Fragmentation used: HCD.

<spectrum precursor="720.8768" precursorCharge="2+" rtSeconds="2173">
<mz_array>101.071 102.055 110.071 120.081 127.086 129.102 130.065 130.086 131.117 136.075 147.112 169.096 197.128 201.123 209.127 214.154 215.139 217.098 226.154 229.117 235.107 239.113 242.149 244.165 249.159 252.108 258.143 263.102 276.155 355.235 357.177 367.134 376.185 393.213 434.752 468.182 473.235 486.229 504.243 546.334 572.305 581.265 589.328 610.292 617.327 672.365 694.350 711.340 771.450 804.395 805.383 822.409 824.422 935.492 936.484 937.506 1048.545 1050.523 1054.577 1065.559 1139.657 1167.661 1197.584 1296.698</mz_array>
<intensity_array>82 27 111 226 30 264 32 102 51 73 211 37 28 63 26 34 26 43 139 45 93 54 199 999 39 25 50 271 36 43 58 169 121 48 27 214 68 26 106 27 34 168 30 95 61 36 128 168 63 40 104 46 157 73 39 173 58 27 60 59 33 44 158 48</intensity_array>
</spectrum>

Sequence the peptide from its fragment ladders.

Precursor at m/z 720.8768 and 2+, hence neutral mass 1439.739 Da.

y-ion ladder, read starting at the C-terminus, from H2O plus a proton (19.018):
y1 147.112: +128.094 = K
y2 244.165: +97.053 = P
y4 473.235: +229.070 = a gap (could be D + N, in either order)
y5 610.292: +137.057 = H
y6 711.340: +101.048 = T
y7 824.422: +113.082 = L/I
y8 937.506: +113.084 = L/I
y9 1065.559: +128.053 = Q
Last y ion to MH+: 375.19 = a gap, not read here

b series, reading in from the N-terminus, initial value a proton (1.007):
b2 263.102: +262.095 = a gap (could be D + F, or M + M, in either order)
b3 376.185: +113.083 = L/I
b4 504.243: +128.058 = Q
b5 617.327: +113.084 = L/I
b 1197.584: +580.257 = a gap, not read here
From the final b ion to the whole peptide (MH+ minus water): 225.15 = a gap (could be K + P, in either order)

What the steps support is <262.095>LQLLTH<229.070>PK; they leave the rest open. Leu and Ile weigh the same, so both are written L.

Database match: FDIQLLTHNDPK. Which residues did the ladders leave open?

FD weighs 262.095, for the gap of 262.095.
ND weighs 229.070, for the gap of 229.070.
Total: 1439.741 Da calculated, 1439.739 Da from the precursor.

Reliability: 0.99
What each peak is:
mz,ion
101.071,imm. Q
110.071,imm. H
120.081,imm. F
129.102,y1-H2O
130.086,y1-NH3
147.112,y1
197.128,internal LT-H2O
201.123,internal DI-CO
214.154,internal IQ-CO
215.139,internal LT
226.154,y2-H2O
229.117,internal DI
235.107,a2
239.113,internal TH
242.149,internal IQ
244.165,y2
252.108,internal HN
263.102,b2
355.235,internal IQL
357.177,internal DIQ
367.134,internal HND
376.185,b3
468.182,internal THND
473.235,y4
486.229,b4-H2O
504.243,b4
589.328,a5
610.292,y5
617.327,b5
711.340,y6
824.422,y7
937.506,y8
1048.545,y9-NH3
1065.559,y9
1197.584,b10